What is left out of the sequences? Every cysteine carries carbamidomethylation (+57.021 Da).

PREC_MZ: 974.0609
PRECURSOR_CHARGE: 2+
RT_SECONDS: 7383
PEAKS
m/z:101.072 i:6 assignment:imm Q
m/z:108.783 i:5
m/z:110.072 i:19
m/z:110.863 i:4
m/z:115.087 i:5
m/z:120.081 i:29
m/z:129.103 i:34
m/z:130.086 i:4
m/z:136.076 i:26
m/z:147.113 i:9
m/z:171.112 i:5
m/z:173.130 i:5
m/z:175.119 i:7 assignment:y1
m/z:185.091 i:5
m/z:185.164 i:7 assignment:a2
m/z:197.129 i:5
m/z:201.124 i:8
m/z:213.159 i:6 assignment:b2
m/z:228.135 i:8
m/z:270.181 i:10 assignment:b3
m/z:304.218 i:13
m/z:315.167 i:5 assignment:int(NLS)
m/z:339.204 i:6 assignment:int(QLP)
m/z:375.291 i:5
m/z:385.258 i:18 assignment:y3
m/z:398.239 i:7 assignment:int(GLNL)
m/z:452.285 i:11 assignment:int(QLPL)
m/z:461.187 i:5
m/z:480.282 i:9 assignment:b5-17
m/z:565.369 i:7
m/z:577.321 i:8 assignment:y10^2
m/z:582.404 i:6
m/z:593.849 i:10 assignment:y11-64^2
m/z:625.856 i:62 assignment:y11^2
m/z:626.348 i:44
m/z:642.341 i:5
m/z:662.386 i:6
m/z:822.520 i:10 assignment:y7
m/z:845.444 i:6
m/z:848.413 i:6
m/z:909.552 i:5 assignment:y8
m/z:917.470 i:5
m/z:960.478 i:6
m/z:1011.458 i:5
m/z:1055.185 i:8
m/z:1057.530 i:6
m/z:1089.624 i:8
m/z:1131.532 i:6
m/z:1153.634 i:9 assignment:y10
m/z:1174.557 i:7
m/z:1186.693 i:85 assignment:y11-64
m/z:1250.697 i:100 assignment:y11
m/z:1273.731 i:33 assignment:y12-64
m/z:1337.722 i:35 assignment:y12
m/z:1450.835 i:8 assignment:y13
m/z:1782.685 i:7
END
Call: LVGLNLSPPM[+15.9949]SPVQLPLR - 99%
Calculated mass: 1946.1023 Da; Intensity explained: 58%; Bonds covered: 10 of 17; Organism: Homo sapiens; Residues the ladder does not order: L1-V2, L4-N5, P9-M10, P12-L15, P16-L17

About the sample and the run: Derived from Homo sapiens. The proteins had been digested by trypsin. How were the ions fragmented? By HCD.